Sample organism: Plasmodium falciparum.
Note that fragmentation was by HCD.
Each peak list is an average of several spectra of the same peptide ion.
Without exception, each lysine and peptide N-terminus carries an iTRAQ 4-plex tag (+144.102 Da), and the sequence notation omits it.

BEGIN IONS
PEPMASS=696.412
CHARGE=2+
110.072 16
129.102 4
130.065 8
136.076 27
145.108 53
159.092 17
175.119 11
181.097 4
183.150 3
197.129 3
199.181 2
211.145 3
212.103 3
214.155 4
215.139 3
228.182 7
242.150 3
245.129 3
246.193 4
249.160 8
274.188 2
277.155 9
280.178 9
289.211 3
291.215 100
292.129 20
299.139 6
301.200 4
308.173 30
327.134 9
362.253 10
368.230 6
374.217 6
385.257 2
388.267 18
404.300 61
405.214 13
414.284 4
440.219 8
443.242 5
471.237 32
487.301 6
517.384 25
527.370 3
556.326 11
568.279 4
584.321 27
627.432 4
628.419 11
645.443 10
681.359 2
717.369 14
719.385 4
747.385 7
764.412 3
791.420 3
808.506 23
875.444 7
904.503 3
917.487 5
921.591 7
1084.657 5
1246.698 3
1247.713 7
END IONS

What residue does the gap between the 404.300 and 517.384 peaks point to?
They sit 113.084 apart, and that matches leucine or isoleucine (L/I) (residue mass 113.084).

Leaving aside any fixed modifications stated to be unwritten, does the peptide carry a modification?
No, nothing to report.

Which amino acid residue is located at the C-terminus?
It is lysine (K).

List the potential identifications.
YYIYQILK (almost certain)

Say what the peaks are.
136.076 imm(Y)
145.108 whole tag
214.155 internal QI-28
242.150 internal QI
249.160 internal YI-28
274.188 y(1)-17
277.155 internal YI
280.178 a(1)
291.215 y(1)
292.129 internal YQ
308.173 b(1)
404.300 y(2)
405.214 internal IYQ
440.219 internal YIY
443.242 a(2)
471.237 b(2)
517.384 y(3)
556.326 a(3)
568.279 internal YIYQ
584.321 b(3)
627.432 y(4)-18
628.419 y(4)-17
645.443 y(4)
719.385 a(4)
747.385 b(4)
808.506 y(5)
875.444 b(5)
921.591 y(6)
1084.657 y(7)

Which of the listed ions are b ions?
b1, b2, b3, b4 and b5.

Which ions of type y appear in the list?
y1, y2, y3, y4, y5, y6 and y7.

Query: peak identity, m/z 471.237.
m/z 471.237: b(2), the first 2 residues (YY), charge 1+.